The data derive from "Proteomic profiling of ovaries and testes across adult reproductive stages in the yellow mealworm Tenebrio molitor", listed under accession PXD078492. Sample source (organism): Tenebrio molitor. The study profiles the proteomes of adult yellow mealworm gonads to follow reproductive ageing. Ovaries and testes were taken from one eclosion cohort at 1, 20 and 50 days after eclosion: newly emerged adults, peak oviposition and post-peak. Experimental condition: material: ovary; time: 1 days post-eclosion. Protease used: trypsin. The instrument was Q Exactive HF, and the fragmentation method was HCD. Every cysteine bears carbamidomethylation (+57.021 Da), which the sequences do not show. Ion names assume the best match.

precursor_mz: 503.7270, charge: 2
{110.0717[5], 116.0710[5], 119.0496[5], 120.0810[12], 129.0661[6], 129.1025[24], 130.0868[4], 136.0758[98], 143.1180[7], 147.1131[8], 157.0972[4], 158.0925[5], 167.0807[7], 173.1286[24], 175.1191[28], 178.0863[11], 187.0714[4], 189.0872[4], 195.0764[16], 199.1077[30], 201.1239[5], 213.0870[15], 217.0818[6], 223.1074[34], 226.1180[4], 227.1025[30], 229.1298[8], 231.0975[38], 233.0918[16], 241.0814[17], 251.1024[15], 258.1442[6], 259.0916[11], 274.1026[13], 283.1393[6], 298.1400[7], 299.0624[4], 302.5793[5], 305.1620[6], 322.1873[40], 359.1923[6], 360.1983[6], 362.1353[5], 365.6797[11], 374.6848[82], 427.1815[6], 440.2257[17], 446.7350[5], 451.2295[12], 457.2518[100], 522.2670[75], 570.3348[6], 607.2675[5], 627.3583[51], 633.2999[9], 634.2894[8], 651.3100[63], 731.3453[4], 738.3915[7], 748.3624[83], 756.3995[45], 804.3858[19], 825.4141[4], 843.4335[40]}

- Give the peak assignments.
  175.1191 y1 +R; 322.1873 y2 +F; 451.2295 y3 +E; 522.2670 y4 +A; 651.3100 y5 +E; 748.3624 y6 +P; 374.6848 y6++; 259.0916 b2 +EE; 158.0925 y1-NH3; 305.1620 y2-NH3; 633.2999 y5-H2O; 634.2894 y5-NH3; 365.6797 y6-H2O++; 241.0814 b2-H2O; 231.0975 a2; 298.1400 int(PEA); 427.1815 int(EPEA); 120.0810 immonium F

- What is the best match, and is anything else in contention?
  EEPEAEFR, secure, 99%
Likely also present: YSEGLPGQR, charge 2, m/z 503.75; its peaks: 251.1024 b2; 360.1983 y3; 457.2518 y4; 570.3348 y5; 627.3583 y6; 756.3995 y7; 843.4335 y8